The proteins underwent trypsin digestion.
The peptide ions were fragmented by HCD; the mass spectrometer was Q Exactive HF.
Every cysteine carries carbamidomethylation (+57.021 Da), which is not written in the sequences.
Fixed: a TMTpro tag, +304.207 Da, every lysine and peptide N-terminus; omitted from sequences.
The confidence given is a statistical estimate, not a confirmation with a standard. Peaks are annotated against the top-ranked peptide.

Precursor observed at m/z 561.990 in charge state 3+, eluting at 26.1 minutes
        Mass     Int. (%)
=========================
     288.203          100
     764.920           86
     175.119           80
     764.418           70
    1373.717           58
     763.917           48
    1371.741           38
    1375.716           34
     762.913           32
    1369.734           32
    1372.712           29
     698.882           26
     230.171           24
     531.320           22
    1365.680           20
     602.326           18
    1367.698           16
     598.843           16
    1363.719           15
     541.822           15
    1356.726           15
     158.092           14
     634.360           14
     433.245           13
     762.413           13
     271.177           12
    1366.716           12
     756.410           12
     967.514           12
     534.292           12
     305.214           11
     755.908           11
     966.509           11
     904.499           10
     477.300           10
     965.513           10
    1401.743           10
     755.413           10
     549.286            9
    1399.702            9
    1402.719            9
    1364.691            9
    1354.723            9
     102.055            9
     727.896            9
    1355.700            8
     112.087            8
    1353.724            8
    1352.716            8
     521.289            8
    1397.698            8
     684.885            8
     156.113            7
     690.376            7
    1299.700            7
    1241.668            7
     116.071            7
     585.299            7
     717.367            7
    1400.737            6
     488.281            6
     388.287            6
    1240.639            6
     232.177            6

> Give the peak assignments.
175.119	y1+ +R
288.203	y2+ +I
488.281	y4+ +AE
602.326	y5+ +N
521.289	b2+ +SE
477.300	b3++ +K
541.822	b4++ +E
598.843	b5++ +N
634.360	b6++ +A
698.882	b7++ +E
158.092	y1-NH3+
271.177	y2-NH3+
585.299	y5-NH3+
102.055	immonium E
112.087	immonium R-NH3
305.214	tag ion

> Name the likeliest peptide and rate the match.
SEKENAEIR
How sure: confident

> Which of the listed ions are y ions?
y1, y2, y4 and y5.